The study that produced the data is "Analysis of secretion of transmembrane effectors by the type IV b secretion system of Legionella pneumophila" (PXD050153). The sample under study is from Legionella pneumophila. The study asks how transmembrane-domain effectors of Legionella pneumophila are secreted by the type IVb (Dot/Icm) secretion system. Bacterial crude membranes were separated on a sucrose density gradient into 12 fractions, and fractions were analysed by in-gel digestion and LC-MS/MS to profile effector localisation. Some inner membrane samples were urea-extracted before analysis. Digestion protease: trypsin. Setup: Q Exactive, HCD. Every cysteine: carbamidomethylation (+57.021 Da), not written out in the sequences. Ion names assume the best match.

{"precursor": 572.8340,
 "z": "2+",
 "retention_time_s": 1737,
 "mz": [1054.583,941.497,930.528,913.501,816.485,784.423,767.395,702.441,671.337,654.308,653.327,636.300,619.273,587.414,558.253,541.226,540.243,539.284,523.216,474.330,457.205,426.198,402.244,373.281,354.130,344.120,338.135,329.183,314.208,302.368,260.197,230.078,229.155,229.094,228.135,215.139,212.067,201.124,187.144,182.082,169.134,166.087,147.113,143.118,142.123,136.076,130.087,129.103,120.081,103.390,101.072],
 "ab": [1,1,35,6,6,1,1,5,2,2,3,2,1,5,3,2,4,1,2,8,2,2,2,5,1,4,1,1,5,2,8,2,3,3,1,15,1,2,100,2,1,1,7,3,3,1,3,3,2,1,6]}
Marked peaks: 147.113 y1, 260.197 y2, 373.281 y3, 474.330 y4, 587.414 y5, 702.441 y6, 816.485 y7, 930.528 y8, 215.139 b2, 329.183 b3, 558.253 b5, 671.337 b6, 129.103 y1-H2O, 130.087 y1-NH3, 913.501 y8-NH3, 426.198 b4-NH3, 540.243 b5-H2O, 541.226 b5-NH3, 653.327 b6-H2O, 654.308 b6-NH3, 187.144 a2, 228.135 internal IN, 229.094 internal NN, 230.078 internal ND, 344.120 internal NND, 457.205 internal INND
First choice: TINNDITLLK (prob. 0.99)
Modifications: none
Formula: C50H89N13O17
Calculated mass: 1143.6499 Da
Precursor error: +3.1 ppm
Share of listed intensity explained: 83%
Bonds covered: 8 of 9
Protein: Chymotrypsinogen A (P00766)
Protein's organism: Bos taurus
Peptide ends: one end was not made by the enzyme